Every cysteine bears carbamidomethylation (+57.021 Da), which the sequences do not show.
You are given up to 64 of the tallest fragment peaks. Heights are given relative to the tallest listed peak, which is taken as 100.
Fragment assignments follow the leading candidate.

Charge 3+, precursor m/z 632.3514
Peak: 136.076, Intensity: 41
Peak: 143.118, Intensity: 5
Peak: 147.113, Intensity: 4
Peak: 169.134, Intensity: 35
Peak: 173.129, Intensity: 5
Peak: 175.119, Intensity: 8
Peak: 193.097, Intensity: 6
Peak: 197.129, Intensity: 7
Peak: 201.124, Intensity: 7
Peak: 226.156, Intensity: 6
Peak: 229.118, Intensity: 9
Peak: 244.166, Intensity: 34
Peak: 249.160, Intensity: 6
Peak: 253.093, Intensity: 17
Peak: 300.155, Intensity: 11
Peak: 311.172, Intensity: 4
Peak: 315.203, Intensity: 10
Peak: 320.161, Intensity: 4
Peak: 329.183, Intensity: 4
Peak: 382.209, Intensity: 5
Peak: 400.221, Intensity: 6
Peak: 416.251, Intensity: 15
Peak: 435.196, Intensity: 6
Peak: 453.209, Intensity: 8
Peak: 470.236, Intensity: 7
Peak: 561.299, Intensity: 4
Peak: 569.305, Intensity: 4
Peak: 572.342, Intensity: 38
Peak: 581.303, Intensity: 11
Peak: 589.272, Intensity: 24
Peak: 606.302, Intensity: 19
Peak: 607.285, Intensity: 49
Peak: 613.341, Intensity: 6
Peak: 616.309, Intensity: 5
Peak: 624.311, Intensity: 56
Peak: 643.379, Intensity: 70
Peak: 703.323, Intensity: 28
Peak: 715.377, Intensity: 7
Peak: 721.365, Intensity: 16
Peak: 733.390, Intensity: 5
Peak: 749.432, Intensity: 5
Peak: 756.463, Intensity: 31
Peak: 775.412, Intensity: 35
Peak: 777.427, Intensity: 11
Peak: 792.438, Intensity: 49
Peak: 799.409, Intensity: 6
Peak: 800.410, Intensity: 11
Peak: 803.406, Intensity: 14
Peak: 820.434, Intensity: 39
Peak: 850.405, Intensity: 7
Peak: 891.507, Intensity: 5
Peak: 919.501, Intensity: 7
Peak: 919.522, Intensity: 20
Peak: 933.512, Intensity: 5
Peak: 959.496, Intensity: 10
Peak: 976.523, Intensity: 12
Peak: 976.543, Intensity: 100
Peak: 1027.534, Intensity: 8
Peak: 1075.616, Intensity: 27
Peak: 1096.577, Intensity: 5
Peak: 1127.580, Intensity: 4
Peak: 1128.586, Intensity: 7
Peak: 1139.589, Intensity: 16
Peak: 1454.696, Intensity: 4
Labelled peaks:
  147.11 y1 +K
  244.17 y2 +P
  315.20 y3 +A
  416.25 y4 +T
  572.34 y6 +GV
  643.38 y7 +A
  756.46 y8 +I
  919.52 y9 +Y
  976.54 y10 +G
  1075.62 y11 +V
  253.09 b2 +DH
  453.21 b4 +VT
  624.31 b5 +K[Carbamyl]
  721.37 b6 +P
  820.43 b7 +V
  919.50 b8 +V
  976.52 b9 +G
  1139.59 b10 +Y
  226.16 y2-18
  249.16 y5-18^2+
  435.20 b4-18
  606.30 b5-18
  607.29 b5-17
  803.41 b7-17
  959.50 b9-17
  792.44 a7
  891.51 a8
  169.13 PV-28 internal
  173.13 VT-28 internal
  197.13 PV internal
  201.12 VT internal
  320.16 VGY internal
  329.18 AGVT internal
  136.08 immonium Y
Best candidate: DHVTK[Carbamyl]PVVGYIAGVTAPK
Estimated confidence: high, 90%
Other possibilities: none in contention
Modifications: carbamylation on K5 | Elemental formula: C86H139N23O25 | Cleavages seen: 14 of 17 | Species: Enterobacter cloacae | Residues the ladder does not order: D1-H2, V3-T4, G13-V14

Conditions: This sample is of Enterobacter cloacae origin. Sample details: strain: ATCC 23355; material: cell lysate; extract: streptavidin enrichment of click-labelled proteins. Digestion enzyme: trypsin. Run on Q Exactive Plus. Charge deconvolution was applied to those fragments whose charge was readable.